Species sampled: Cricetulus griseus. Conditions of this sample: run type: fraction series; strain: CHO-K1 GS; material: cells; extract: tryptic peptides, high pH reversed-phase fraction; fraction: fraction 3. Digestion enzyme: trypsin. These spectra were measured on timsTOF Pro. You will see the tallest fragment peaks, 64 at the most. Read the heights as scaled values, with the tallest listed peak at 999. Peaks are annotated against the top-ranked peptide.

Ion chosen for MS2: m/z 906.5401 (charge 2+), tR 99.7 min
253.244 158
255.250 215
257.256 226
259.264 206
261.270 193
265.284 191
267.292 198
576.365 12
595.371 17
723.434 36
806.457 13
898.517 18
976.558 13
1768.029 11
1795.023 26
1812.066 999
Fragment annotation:
mz,ion
576.37,b3+
595.37,y3+
723.43,y4+
806.46,b5+
976.56,b7+
1812.07,precursor+
Putative IDs:
1. (+304.21)-GTITEVALQSGK(+304.21): high, 90%
Modifications: a TMTpro tag on the N-terminus and a TMTpro tag on K12; Chemical formula: C67[13C]14H140N16[15N]4O25; Precursor error: +0.4 ppm; Intensity explained: 43%; Measured neutral mass: 1811.066 Da; Order not fixed by the main ion series: G1-I3, T4-E5, V6-A7, S10-K12